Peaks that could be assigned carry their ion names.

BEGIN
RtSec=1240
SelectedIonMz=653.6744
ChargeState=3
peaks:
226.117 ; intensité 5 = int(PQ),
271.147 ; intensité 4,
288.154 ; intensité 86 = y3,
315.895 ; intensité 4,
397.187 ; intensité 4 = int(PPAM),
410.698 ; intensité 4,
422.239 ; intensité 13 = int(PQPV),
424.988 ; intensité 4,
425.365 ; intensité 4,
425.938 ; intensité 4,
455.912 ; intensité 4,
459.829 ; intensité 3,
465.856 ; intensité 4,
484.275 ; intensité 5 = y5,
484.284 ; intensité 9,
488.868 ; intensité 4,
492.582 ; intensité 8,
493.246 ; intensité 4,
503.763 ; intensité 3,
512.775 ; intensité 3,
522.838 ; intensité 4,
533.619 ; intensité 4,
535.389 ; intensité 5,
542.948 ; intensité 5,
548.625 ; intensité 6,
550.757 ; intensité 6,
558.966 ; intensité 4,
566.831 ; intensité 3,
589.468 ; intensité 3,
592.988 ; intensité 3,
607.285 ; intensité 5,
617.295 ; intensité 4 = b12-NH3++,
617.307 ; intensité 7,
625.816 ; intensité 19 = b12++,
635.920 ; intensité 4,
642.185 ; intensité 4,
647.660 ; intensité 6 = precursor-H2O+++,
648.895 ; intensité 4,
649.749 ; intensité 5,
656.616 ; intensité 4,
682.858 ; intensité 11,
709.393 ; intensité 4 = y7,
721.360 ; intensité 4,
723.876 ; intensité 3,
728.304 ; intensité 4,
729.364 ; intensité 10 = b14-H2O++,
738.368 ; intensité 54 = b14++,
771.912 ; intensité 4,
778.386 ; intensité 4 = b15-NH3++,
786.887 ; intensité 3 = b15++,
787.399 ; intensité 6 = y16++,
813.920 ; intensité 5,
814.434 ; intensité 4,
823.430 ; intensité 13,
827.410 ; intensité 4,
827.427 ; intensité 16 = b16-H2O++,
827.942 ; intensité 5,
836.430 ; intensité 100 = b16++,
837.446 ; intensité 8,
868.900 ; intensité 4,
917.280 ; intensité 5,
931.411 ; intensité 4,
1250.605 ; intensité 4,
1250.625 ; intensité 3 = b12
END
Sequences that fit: {"EQKGGKPEPPAMPQPVPTA": "good, 90%"}
Mods: none | Chemical formula: C86H139N23O27S | Theoretical neutral mass: 1957.9931 Da | Error: +4.2 ppm | Share of listed intensity explained: 60% | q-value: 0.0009 | Organism: Mus musculus

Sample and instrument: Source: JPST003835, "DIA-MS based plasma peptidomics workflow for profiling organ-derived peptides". The sample was taken from Mus musculus. Sample details: material: pancreas; extract: endogenous peptide extract. No protease was added before measurement. The peptides were measured on timsTOF HT.